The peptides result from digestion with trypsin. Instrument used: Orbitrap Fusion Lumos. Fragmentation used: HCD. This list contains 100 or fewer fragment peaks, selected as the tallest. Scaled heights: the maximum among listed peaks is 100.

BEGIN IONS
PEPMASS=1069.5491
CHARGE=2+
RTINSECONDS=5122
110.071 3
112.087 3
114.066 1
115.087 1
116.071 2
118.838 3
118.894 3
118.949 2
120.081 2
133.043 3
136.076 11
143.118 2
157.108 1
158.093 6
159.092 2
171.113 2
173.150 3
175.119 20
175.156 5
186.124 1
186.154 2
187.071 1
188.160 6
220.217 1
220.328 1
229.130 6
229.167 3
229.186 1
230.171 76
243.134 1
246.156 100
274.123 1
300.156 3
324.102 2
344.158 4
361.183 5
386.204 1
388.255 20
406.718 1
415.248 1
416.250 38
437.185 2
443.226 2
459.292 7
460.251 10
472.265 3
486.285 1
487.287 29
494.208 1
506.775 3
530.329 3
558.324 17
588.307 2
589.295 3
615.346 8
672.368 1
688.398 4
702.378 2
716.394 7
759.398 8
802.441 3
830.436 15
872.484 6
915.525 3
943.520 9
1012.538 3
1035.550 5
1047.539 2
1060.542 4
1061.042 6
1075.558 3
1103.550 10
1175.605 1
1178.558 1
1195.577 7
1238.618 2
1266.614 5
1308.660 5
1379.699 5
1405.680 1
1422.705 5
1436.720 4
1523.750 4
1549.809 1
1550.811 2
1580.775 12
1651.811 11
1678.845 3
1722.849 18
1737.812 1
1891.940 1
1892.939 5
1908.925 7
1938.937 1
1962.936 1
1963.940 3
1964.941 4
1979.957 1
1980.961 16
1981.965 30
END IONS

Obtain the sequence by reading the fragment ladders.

The precursor appears at m/z 1069.5491 with charge 2+; its neutral mass is 2137.084 Da.

y ladder, starting at 19.018 for water plus a proton, read from the C-terminus:
y1 175.119: +156.101 = R
y2 246.156: +71.037 = A
y3 361.183: +115.027 = D
y4 460.251: +99.068 = V
y5 589.295: +129.044 = E
y6 702.378: +113.083 = L/I
y7 759.398: +57.020 = G
y8 872.484: +113.086 = L/I
y9 1035.550: +163.066 = Y
y10 1195.577: +160.027 = C(+57.02)
y11 1308.660: +113.083 = L/I
y12 1422.705: +114.045 = N
y13 1523.750: +101.045 = T
y14 1580.775: +57.025 = G
y15 1651.811: +71.036 = A
y16 1722.849: +71.038 = A
From the last y ion to the intact peptide (MH+): 415.24 = W with the terminal +229.16

b ladder as read from the N-terminus, with a proton (1.007) as the base:
b1 416.250: +415.243 = W with the terminal +229.16
b2 487.287: +71.037 = A
b3 558.324: +71.037 = A
b4 615.346: +57.022 = G
b5 716.394: +101.048 = T
b6 830.436: +114.042 = N
b7 943.520: +113.084 = L/I
b8 1103.550: +160.030 = C(+57.02)
b9 1266.614: +163.064 = Y
b10 1379.699: +113.085 = L/I
b11 1436.720: +57.021 = G
b12 1549.809: +113.089 = L/I
b13 1678.845: +129.036 = E
b15 1892.939: +214.094 = perhaps D + V (order unknown)
MH+ - H2O - last b ion: 227.14 = perhaps A + R, or L/I + N, or Q + V (order unknown)

The peptide matched here is [TMT6plex]-WAAGTNLC[Carbamidomethyl]YLGLEVDAR; its mass is calculated as 2137.083 Da. Caveat: nothing in these steps tells L from I.

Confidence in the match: 99%
Ions assigned: y1 = 175.119, y2 = 246.156, y3 = 361.183, y4 = 460.251, y5 = 589.295, y6 = 702.378, y7 = 759.398, y8 = 872.484, y9 = 1035.550, y10 = 1195.577, y11 = 1308.660, y12 = 1422.705, y13 = 1523.750, y14 = 1580.775, y15 = 1651.811, y16 = 1722.849, b1 = 416.250, b2 = 487.287, b3 = 558.324, b4 = 615.346, b5 = 716.394, b6 = 830.436, b7 = 943.520, b8 = 1103.550, b9 = 1266.614, b10 = 1379.699, b11 = 1436.720, b12 = 1549.809, b13 = 1678.845, b15 = 1892.939, y1-H2O = 157.108, y1-NH3 = 158.093, y2-NH3 = 229.130, y3-NH3 = 344.158, y4-NH3 = 443.226, y10-NH3 = 1178.558, y12-NH3 = 1405.680, a1 = 388.255, a2 = 459.292, a3 = 530.329, a5 = 688.398, a6 = 802.441, a7 = 915.525, a8 = 1075.558, a9 = 1238.618, precursor-H2O²⁺ = 1060.542, precursor-NH3²⁺ = 1061.042, internal-LG-CO = 143.118, internal-LG = 171.113, internal-DA = 187.071, internal-LE = 243.134, internal-LC[Carbamidomethyl] = 274.123, internal-GLE = 300.156, internal-C[Carbamidomethyl]Y = 324.102, internal-GTNL = 386.204, internal-LC[Carbamidomethyl]Y = 437.185, internal-C[Carbamidomethyl]YLG = 494.208, imm R-NH3 = 112.087, imm C(cam) = 133.043, imm Y = 136.076, imm W = 159.092, whole tag = 230.171, b12 iso1 = 1550.811